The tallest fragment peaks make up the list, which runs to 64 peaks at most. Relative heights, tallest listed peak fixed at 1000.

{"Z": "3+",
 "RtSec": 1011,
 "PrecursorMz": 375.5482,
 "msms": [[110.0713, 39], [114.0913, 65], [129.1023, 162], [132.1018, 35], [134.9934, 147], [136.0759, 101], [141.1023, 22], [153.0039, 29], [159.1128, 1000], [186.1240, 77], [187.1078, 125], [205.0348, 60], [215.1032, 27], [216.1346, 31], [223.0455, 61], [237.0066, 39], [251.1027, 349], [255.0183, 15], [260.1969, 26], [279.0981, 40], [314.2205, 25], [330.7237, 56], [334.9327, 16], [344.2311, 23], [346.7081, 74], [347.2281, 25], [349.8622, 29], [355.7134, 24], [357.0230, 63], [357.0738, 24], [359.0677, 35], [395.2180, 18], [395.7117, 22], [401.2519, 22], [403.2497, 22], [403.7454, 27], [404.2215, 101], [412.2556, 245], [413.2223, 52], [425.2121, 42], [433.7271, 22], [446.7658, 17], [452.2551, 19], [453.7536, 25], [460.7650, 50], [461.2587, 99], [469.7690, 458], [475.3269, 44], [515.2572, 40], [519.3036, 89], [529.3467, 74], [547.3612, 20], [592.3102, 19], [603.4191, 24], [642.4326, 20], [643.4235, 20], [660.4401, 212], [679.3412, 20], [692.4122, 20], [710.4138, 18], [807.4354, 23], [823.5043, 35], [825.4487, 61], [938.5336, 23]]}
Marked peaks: 132.10 is y1, 260.20 is y2, 347.23 is y3, 475.33 is y4, 603.42 is y5, 660.44 is y6, 330.72 is y6++, 823.50 is y7, 412.26 is y7++, 938.53 is y8, 469.77 is y8++, 519.30 is y9++, 187.11 is b2, 114.09 is y1-H2O, 642.43 is y6-H2O, 403.25 is y7-H2O++, 403.75 is y7-NH3++, 460.77 is y8-H2O++, 461.26 is y8-NH3++, 159.11 is a2, 186.12 is int. GK, 215.10 is int. VD, 216.13 is int. KS, 251.10 is int. DY-CO, 279.10 is int. DY, 314.22 is int. GKK, 344.23 is int. KKS, 401.25 is int. GKKS, 136.08 is imm(Y)
Peptide matches:
1) SVDYGKKSKL (0.99)
Modified residues: none | Monoisotopic mass: 1123.6237 Da | Mass error: -0.8 ppm | Share of listed intensity explained: 70% | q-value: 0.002 | Observed mass: 1123.623 Da

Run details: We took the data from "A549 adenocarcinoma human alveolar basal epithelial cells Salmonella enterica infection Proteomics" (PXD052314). Species listed for the study: Escherichia coli and Homo sapiens. Conditions of this sample: strain: A549; material: cells. Data were acquired on peptides that had not been treated with a protease. Instrument and fragmentation method: Orbitrap Exploris 480, HCD.